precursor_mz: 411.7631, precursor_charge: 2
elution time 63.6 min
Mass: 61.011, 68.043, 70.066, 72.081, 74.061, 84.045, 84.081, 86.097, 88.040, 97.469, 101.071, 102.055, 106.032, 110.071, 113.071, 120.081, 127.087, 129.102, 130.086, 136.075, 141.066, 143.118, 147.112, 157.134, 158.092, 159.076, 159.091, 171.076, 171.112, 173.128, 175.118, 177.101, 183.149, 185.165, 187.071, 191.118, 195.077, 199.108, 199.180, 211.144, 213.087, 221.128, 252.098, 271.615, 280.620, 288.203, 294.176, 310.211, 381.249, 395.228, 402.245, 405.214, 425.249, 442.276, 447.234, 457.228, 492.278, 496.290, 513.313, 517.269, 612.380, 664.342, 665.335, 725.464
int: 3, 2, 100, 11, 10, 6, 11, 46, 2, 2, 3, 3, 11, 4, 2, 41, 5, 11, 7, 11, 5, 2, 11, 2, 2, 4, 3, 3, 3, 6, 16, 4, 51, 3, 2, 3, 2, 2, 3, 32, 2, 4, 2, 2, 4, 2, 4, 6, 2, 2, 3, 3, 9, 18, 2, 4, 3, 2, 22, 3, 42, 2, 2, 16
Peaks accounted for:
175.12,y1 +R
288.20,y2 +I
442.28,y4 +PG
513.31,y5 +A
612.38,y6 +V
725.46,y7 +L
211.14,b2 +PL
310.21,b3 +V
381.25,b4 +A
158.09,y1-NH3
425.25,y4-NH3
496.29,y5-NH3
183.15,a2
143.12,VA-CO internal
171.11,VA internal
70.07,P immonium
72.08,V immonium
86.10,L/I immonium
Top candidate: PLVAPGIR
Est. probability: 99%
Modified residues: none; Chemical formula: C38H67N11O9; Mass error: -0.8 ppm; Share of listed intensity explained: 62%; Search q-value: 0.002; Species: Mus musculus; Measured neutral mass: 821.512 Da

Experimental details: Organism of origin: Mus musculus. Conditions of this sample: genotype: wild type. Peptides were generated by digestion with trypsin. Instrument used: Q Exactive Plus. Fragmentation used: HCD.